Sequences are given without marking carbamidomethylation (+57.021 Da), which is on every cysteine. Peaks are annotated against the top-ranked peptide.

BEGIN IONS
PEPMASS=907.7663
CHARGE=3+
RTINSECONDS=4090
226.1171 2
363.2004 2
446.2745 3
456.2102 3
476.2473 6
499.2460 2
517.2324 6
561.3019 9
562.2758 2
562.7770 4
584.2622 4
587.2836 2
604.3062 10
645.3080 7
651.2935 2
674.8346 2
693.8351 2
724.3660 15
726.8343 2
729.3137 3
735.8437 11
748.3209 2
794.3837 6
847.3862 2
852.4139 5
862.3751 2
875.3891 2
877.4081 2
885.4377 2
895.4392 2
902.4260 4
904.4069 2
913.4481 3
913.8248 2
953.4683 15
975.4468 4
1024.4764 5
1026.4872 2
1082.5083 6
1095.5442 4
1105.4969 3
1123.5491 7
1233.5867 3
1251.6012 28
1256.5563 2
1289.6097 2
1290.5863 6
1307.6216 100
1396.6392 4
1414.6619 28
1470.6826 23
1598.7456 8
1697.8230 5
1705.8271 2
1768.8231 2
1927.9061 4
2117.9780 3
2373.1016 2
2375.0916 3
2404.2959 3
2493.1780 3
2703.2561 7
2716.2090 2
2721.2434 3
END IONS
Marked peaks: 446.27 [y4], 561.30 [y5], 724.37 [y6], 852.41 [y7], 953.47 [y8], 1082.51 [y9], 1307.62 [y11], 1470.68 [y12], 735.84 [y12++], 1598.75 [y13], 1697.82 [y14], 1927.91 [y16], 2117.98 [y17], 476.25 [b4], 604.31 [b5], 794.38 [b6], 895.44 [b7], 1024.48 [b8], 1123.55 [b9], 1251.60 [b10], 1414.66 [b11], 1768.82 [b14], 1289.61 [y11-H2O], 1290.59 [y11-NH3], 645.31 [y11-H2O++], 726.83 [y12-H2O++], 587.28 [b5-NH3], 877.41 [b7-H2O], 1233.59 [b10-H2O], 1396.64 [b11-H2O], 1095.54 [a9], 226.12 [internal PQ], 456.21 [internal PQET]
Suggested sequence: LYAQQW[Trp->Kynurenin]TEVQYPQETQYDLTGR
ID confidence: strong
Alternative assignments: n/a
Elemental formula: C121H177N31O41
Theoretical neutral mass: 2720.2718 Da
Share of listed intensity explained: 80%
Bond coverage: 14 of 21
Protein: RagB/SusD domain protein (Fjoh_0404, A5FMX2)
Residues: 64-85
Taxon: Flavobacterium johnsoniae
Order taken from the database: L1-Q4, P12-Q13, L19-R22

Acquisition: The sample originates from Flavobacterium johnsoniae. Sample conditions: medium: CYE medium. Digestion protease: trypsin. MS/MS acquired on timsTOF Pro.